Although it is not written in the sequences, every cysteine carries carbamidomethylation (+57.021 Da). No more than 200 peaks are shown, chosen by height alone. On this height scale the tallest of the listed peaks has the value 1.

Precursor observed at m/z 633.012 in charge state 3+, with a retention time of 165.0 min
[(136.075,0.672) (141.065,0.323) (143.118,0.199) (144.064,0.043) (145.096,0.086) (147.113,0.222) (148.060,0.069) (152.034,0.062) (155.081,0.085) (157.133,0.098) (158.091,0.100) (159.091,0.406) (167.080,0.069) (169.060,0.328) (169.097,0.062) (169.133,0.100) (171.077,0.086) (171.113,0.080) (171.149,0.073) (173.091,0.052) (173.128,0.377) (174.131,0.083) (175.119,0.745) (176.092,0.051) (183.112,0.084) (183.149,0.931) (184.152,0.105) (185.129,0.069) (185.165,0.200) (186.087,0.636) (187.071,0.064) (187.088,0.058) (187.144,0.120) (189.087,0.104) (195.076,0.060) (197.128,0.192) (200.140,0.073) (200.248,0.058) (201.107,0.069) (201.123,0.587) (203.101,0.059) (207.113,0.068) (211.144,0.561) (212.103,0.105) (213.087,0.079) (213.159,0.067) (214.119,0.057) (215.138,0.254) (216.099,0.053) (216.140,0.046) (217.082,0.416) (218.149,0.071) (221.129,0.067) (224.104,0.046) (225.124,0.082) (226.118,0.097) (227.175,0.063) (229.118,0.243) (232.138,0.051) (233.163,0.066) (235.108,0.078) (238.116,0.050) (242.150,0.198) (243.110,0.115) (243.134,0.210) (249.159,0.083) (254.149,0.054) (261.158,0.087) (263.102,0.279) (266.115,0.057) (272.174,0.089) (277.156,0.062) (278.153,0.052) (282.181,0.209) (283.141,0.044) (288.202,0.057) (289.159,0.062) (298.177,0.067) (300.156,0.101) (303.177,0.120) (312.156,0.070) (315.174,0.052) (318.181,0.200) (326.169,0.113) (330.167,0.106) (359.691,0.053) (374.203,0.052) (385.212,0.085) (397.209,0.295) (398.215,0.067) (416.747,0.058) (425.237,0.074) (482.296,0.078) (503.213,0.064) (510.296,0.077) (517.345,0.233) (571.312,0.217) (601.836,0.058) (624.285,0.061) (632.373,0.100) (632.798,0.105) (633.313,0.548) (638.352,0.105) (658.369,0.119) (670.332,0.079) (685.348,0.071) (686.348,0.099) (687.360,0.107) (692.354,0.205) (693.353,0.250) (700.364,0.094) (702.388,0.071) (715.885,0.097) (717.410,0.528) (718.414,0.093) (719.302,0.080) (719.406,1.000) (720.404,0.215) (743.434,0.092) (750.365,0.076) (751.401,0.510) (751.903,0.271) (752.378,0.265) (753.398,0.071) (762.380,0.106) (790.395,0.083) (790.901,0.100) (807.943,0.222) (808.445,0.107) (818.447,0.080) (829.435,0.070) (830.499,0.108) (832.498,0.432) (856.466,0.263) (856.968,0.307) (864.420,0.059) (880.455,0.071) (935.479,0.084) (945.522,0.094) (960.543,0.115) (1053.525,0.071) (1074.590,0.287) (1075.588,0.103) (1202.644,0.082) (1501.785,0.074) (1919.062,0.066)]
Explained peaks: {"158.091": "a2", "169.060": "b2-NH3", "175.119": "y1", "186.087": "b2", "187.088": "b2 13C", "200.140": "y3-NH3 2+", "266.115": "b3-NH3", "282.181": "internal PLA", "283.141": "b3", "300.156": "internal LAD", "312.156": "internal DTL-H2O", "330.167": "internal DTL", "397.209": "internal PLAD", "398.215": "internal PLAD 13C", "416.747": "y7 2+", "517.345": "y4", "571.312": "y15 3+", "638.352": "internal PLADLQ", "658.369": "y11 2+", "715.885": "y12 2+", "719.406": "y6", "720.404": "y6 13C", "751.401": "y13 2+", "751.903": "y13 2+ 13C", "807.943": "y14 2+", "808.445": "y14 2+ 13C", "832.498": "y7", "856.466": "y15 2+", "856.968": "y15 2+ 13C", "960.543": "y8", "1074.590": "y9", "1075.588": "y9 13C", "1202.644": "y10", "1501.785": "y13"}
Interpretation: ANPLADLQNQISDTLKR (99%)
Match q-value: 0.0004
Observed mass: 1896.014 Da
Residues the ladder does not order: A1-N2, S12-D13, T14-K16

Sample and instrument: The specimen is from Phormidium sp. OSCR. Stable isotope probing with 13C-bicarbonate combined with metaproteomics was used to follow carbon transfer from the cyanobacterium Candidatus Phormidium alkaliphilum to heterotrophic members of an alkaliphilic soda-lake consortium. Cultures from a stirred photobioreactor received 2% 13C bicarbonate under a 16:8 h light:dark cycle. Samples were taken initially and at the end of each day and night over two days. Conditions of this sample: material: cell pellet; treatment: 13C-bicarbonate (2% 13C); setting: stirred photobioreactor, 16:8 h light:dark. Protein cleavage by trypsin. Fragmentation: HCD; instrument: Q Exactive.